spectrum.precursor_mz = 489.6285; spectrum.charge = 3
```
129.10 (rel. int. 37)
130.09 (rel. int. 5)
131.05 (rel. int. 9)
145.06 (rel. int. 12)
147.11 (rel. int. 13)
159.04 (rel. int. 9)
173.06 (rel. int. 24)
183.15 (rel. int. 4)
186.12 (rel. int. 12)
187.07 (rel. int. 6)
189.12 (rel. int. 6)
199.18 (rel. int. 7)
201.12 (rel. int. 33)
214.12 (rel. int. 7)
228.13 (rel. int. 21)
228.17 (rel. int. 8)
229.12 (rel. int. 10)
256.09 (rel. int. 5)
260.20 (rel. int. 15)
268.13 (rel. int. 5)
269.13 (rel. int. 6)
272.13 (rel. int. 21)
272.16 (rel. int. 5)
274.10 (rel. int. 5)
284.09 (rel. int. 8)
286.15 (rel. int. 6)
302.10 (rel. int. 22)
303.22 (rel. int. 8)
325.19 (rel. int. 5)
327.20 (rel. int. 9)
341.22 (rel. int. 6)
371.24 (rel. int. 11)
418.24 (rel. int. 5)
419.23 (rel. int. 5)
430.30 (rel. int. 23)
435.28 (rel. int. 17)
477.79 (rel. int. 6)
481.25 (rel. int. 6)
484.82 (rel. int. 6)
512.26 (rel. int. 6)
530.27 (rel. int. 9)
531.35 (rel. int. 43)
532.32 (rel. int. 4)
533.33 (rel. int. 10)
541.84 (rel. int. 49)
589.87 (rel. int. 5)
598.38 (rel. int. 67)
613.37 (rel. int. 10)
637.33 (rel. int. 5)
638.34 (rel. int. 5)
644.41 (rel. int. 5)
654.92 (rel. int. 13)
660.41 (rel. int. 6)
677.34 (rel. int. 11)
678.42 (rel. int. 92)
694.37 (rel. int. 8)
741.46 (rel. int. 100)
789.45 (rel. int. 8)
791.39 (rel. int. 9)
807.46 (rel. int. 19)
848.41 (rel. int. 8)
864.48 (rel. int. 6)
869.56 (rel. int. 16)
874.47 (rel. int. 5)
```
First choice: (+43.01)-DIINVKPLIDRK
Certainty: 0.85
Chemical formula: C65H115N19O19; Bonds covered: 10 of 11; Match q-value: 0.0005; Measured neutral mass: 1465.864 Da
Annotation: 129.10 -> y1-H2O | 130.09 -> y1-NH3 | 131.05 -> a1 | 147.11 -> y1 | 159.04 -> b1 | 272.13 -> b2 | 303.22 -> y2 | 327.20 -> INV internal | 341.22 -> IIN internal | 371.24 -> y6++ | 418.24 -> y3 | 435.28 -> y7++ | 484.82 -> y8++ | 533.33 -> y9-NH3++ | 541.84 -> y9++ | 589.87 -> y10-NH3++ | 598.38 -> y10++ | 644.41 -> y5 | 654.92 -> y11++ | 741.46 -> y6 | 869.56 -> y7

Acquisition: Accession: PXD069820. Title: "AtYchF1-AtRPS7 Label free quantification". The sample originates from Arabidopsis thaliana. Experimental condition: material: whole seedlings; time: 11 days old. The protease used was trypsin. Tandem mass spectra were obtained on Orbitrap Fusion Lumos by means of HCD fragmentation.